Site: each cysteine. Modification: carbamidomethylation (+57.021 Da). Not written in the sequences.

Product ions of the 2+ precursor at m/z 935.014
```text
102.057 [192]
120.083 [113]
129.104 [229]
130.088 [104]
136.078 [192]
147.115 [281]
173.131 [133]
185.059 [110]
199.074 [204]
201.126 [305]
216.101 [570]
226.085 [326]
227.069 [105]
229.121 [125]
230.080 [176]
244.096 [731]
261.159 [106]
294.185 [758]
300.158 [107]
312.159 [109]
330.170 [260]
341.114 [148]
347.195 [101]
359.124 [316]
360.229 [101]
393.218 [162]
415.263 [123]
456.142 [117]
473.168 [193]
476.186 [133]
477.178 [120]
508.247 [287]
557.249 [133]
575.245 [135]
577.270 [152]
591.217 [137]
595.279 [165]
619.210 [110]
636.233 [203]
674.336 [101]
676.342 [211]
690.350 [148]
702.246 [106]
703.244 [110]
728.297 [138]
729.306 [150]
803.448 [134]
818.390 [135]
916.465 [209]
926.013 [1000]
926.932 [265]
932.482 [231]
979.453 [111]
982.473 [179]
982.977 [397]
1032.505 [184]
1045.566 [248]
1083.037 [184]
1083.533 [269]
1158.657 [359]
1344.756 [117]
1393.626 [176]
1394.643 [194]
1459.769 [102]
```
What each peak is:
147.115	y1 +K
347.195	y3 +AE
690.350	y6 +TNQ
932.482	y8 +EL
1045.566	y9 +L
1158.657	y10 +L
1344.756	y12 +SV
129.104	y1-H2O
130.088	y1-NH3
330.170	y3-NH3
393.218	b4-NH3
508.247	b5-NH3
595.279	b6-NH3
926.013	parent-H2O++
300.158	int LAD
102.057	immonium E
Top candidate: QPLADSVLLELTNQAEK
Assignment confidence: 99%
Modifications: none | Molecular formula: C81H137N21O29 | Calculated monoisotopic mass: 1867.9891 Da | Bond coverage: 7 of 16 | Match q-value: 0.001 | Protein match: Mevalonate kinase (mvk, A0AAW9K5N4) | Residues: 125-141 | Species: Carnobacterium maltaromaticum | Measured neutral mass: 1868.013 Da | Order not fixed by the main ion series: Q1-D5, S6-V7, E10-L11, T12-Q14, A15-E16
Apparently also in the isolation window: NEDNYTVLTDIQGLEDHLGDM[Oxidation]DFK/3 at m/z 933.43, with b2 244.096, y2 294.185, b3 359.124, b4 473.168, b5 636.233, y6 728.297

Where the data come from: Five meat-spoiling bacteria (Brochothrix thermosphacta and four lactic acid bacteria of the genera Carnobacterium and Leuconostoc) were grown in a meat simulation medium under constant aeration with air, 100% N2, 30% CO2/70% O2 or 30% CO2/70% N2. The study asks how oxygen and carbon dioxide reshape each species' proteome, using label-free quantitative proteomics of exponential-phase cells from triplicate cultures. Cleavage enzyme: trypsin. Run on Q Exactive HF-X, fragmented with HCD.